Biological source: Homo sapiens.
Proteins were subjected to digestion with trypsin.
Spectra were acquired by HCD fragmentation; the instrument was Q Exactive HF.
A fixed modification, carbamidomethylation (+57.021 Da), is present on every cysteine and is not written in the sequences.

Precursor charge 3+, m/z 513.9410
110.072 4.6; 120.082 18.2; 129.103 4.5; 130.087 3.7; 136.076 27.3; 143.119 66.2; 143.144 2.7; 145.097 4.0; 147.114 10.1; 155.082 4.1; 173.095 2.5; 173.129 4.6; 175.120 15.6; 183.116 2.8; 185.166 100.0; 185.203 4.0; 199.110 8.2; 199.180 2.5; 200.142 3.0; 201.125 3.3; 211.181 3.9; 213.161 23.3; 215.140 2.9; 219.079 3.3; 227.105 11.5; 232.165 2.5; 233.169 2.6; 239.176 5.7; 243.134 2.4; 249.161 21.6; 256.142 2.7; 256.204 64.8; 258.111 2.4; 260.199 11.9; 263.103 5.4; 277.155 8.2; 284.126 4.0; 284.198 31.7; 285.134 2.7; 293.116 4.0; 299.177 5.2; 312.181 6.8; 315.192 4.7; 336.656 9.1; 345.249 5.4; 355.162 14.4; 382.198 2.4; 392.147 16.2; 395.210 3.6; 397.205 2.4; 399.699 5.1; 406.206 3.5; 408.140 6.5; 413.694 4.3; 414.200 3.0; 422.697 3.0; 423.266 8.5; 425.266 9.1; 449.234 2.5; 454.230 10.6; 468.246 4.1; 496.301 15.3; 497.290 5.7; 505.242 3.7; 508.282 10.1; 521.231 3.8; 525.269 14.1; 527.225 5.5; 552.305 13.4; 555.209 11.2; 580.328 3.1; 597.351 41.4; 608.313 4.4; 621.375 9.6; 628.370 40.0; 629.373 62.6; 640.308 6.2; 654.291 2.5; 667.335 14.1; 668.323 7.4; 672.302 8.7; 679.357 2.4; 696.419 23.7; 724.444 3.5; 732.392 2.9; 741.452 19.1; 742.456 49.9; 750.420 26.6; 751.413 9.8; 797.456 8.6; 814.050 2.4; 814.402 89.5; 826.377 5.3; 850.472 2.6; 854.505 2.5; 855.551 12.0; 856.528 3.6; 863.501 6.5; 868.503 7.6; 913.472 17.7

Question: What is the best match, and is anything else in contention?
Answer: {"PEQVAM(+15.99)ATVTALHR": "99%"}

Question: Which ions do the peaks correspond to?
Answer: 110.072 [immonium H], 175.120 [y1], 199.110 [a2], 227.105 [b2], 299.177 [y5^2+], 312.181 [y2], 355.162 [b3], 425.266 [y3], 454.230 [b4], 496.301 [y4], 525.269 [b5], 580.328 [y5-NH3], 597.351 [y5], 654.291 [b6-H2O], 672.302 [b6], 696.419 [y6], 797.456 [y7], 826.377 [b8-H2O], 868.503 [y8]